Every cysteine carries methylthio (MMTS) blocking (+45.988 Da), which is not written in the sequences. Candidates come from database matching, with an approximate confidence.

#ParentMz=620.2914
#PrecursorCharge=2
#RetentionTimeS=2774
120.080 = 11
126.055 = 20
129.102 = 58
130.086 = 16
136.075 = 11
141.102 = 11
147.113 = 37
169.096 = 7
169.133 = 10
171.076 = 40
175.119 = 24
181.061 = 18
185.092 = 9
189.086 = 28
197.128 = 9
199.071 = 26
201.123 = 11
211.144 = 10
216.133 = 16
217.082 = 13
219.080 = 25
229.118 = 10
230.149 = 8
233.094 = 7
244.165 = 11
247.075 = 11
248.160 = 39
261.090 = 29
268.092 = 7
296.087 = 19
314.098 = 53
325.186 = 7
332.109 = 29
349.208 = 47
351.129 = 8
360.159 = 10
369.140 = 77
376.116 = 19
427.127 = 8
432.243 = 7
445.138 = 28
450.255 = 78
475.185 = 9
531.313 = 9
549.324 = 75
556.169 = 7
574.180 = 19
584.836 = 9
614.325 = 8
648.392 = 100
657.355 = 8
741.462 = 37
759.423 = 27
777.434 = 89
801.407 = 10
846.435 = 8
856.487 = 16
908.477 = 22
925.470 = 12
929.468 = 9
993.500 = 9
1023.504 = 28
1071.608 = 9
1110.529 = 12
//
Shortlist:
  ESDMEVVTTTK: confident
Mods: none
Cleavages seen: 10 of 10
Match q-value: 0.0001
Order not fixed by the main ion series: none
Annotation:
mz,ion
147.113,y1
248.160,y2
349.208,y3
450.255,y4
549.324,y5
648.392,y6
777.434,y7
908.477,y8
1023.504,y9
1110.529,y10
217.082,b2
332.109,b3
129.102,y1-H2O
130.086,y1-NH3
230.149,y2-H2O
432.243,y4-H2O
531.313,y5-H2O
759.423,y7-H2O
199.071,b2-H2O
314.098,b3-H2O
445.138,b4-H2O
574.180,b5-H2O
189.086,a2
201.123,int VT
219.080,int DM-CO
229.118,int EV
233.094,int ME-CO
247.075,int DM
261.090,int ME
360.159,int MEV
376.116,int DME
475.185,int DMEV

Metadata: In terms of species, the sample is from Marchantia polymorpha. The protease used was trypsin. Instrument and fragmentation method: Orbitrap Exploris 480, HCD.